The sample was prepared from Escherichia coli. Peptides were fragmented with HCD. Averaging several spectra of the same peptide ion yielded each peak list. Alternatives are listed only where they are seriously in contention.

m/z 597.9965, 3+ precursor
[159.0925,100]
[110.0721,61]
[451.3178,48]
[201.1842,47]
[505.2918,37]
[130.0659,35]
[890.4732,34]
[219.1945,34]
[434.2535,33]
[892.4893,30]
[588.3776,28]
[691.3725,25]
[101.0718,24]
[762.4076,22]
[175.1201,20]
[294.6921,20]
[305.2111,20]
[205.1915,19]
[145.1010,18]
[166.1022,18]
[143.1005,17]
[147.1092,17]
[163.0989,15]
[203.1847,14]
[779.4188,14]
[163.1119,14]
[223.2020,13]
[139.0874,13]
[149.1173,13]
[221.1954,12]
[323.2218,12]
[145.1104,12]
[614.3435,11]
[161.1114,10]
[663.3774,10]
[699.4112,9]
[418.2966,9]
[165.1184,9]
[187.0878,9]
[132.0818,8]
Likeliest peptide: (+304.21)-EAWAQWQHK(+304.21), probability 0.99
Mods: an iTRAQ 8-plex tag on the N-terminus and an iTRAQ 8-plex tag on K9
Chemical formula: C69[13C]14H122N22[15N]2O20
Calculated mass: 1790.9678 Da
Protein match: Probable Fe(2+)-trafficking protein (yggX, P0A8P3)
Organism: Escherichia coli
Stretches of unproven order: W6-Q7
Fragment ions:
- 159.09: imm W
- 110.07: imm H
- 451.32: y1
- 505.29: b2
- 890.47: b5
- 434.25: b1
- 588.38: y2
- 691.37: b3
- 101.07: imm Q
- 762.41: b4
- 294.69: y2++
- 305.21: tag ion
- 663.38: a3
- 699.41: y3-NH3